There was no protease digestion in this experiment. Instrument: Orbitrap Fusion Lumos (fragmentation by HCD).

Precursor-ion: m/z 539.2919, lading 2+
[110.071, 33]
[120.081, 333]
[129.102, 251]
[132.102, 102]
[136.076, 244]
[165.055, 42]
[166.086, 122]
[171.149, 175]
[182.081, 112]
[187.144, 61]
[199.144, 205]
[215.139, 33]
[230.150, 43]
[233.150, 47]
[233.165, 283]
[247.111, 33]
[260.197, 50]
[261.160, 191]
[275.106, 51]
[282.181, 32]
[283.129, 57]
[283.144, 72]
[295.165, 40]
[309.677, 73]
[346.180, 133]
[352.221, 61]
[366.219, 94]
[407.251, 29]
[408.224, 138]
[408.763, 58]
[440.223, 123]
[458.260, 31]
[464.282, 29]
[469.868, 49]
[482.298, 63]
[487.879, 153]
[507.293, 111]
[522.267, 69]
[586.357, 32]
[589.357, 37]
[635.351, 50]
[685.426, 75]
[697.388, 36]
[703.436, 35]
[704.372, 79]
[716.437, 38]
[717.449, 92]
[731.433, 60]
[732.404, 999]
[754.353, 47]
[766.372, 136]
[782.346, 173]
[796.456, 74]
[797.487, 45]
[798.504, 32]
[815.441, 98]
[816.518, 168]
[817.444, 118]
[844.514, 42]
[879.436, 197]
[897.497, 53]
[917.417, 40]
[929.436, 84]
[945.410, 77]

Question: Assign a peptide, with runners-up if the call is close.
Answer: VVM[Oxidation]PIAREF
Est. probability: 99%

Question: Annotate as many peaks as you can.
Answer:
- y6, 732.404
- immonium F, 120.081
- b2, 199.144
- y7, 879.436
- a2, 171.149
- y7-CH4SO 2+, 408.224
- b3, 346.180
- y7 2+, 440.223
- y1, 166.086
- p-CH4SO 2+, 507.293
- y7-CH4SO, 815.441
- y4, 522.267
- y5, 635.351
- b3-CH4SO, 282.181

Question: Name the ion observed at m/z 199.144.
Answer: You are looking at b2 at m/z 199.144, which corresponds to the first 2 residues (VV), charge 1+.